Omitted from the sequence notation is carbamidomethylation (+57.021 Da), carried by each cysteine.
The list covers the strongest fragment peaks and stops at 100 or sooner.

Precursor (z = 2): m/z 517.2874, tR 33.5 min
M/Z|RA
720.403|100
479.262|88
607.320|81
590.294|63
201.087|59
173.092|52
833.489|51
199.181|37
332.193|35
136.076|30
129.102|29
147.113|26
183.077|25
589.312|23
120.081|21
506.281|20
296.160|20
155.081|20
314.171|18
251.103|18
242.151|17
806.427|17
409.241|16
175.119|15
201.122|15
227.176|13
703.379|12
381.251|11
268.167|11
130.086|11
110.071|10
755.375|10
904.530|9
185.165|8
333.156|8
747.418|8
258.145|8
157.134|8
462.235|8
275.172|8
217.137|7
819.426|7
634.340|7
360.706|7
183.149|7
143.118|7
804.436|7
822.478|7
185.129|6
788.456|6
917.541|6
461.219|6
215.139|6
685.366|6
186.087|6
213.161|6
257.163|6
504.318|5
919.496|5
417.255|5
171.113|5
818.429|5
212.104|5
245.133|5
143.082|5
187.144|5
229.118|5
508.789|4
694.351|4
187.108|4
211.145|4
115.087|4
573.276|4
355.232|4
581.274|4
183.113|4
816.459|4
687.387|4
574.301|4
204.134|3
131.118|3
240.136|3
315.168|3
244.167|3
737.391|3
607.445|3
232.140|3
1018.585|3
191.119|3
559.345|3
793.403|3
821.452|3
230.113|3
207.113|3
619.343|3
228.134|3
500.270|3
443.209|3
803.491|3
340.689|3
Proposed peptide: EALLQFGQK
P(correct): 99%
Lower-ranked matches: none
Mods: none | Formula: C47H76N12O14 | Calculated monoisotopic mass: 1032.5604 Da | Mass error: -0.1 ppm | Intensity explained: 66% | Cleavages seen: 8 of 8 | Neutral mass: 1032.560 Da | Order not fixed by the main ion series: none
Matched peaks: y6 (720.403), y4 (479.262), y5 (607.320), y5-NH3 (590.294), b2 (201.087), a2 (173.092), y7 (833.489), LL-CO internal (199.181), y3 (332.193), y1-H2O (129.102), y1 (147.113), b2-H2O (183.077), Imm-F (120.081), b3-H2O (296.160), b3 (314.171), LQ internal (242.151), b4-H2O (409.241), LL internal (227.176), y6-NH3 (703.379), y1-NH3 (130.086), y8 (904.530), QFG internal (333.156), y2-NH3 (258.145), AL-CO internal (157.134), y4-NH3 (462.235), y2 (275.172), y6++ (360.706), AL internal (185.129), GQ internal (186.087), y2-H2O (257.163), LLQ internal (355.232), y7-NH3 (816.459), y4++ (240.136), y3-NH3 (315.168)

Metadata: This one is from Scophthalmus maximus. Conditions of this sample: material: liver lipid droplets; time: 48 hours post-injection; treatment: PBS injection (control). The protein sample was treated with trypsin for digestion. Acquisition: HCD on Q Exactive HF.